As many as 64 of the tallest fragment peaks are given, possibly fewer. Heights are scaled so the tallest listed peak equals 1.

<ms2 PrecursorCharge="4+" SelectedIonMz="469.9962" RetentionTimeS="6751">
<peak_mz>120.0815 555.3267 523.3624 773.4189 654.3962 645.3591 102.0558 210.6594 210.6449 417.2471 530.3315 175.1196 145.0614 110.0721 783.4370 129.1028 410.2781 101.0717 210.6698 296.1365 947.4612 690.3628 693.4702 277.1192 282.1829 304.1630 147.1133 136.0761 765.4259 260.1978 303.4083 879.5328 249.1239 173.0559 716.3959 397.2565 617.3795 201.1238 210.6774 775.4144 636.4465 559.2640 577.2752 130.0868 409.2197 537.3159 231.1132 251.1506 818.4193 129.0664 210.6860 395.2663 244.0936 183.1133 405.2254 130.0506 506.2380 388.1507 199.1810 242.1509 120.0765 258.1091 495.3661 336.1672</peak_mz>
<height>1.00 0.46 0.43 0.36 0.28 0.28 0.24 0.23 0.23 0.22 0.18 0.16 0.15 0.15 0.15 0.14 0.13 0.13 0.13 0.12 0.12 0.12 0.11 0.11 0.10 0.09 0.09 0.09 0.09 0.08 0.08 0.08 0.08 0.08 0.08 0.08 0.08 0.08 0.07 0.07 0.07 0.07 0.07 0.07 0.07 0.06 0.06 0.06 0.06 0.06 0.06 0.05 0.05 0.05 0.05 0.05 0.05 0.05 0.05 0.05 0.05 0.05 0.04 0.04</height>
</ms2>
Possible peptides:
  N(+0.98)GPVHAIQEFEVGTHLK, probability 0.98
Precursor mass error: +4.1 ppm | Bonds covered: 12 of 16 | Precursor neutral mass: 1875.956 Da | Order taken from the database: N1-G2, P3-H5, G13-T14
Peaks accounted for: 147.1133 is y1, 260.1978 is y2, 397.2565 is y3, 555.3267 is y5, 654.3962 is y6, 783.4370 is y7, 173.0559 is b2, 506.2380 is b5, 577.2752 is b6, 690.3628 is b7, 818.4193 is b8, 947.4612 is b9, 129.1028 is y1-H2O, 130.0868 is y1-NH3, 537.3159 is y5-H2O, 765.4259 is y7-H2O, 559.2640 is b6-H2O, 145.0614 is a2, 296.1365 is int(GTH), 405.2254 is int(PVHA), 409.2197 is int(GTHL), 101.0717 is Imm-Q, 102.0558 is Imm-E, 110.0721 is Imm-H, 120.0815 is Imm-F

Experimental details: The biological material was derived from Drosophila melanogaster. The study maps mitochondrial protein methylation in Drosophila larvae using stable isotope labelling of amino acids in flies (methyl-SILAF) on holidic food. These runs appear to test whether folate species contribute methyl groups to proteins: larvae were fed heavy-labelled serine and total lysates were compared with a background run. Cleavage enzyme: trypsin. Fragment ions were generated by HCD.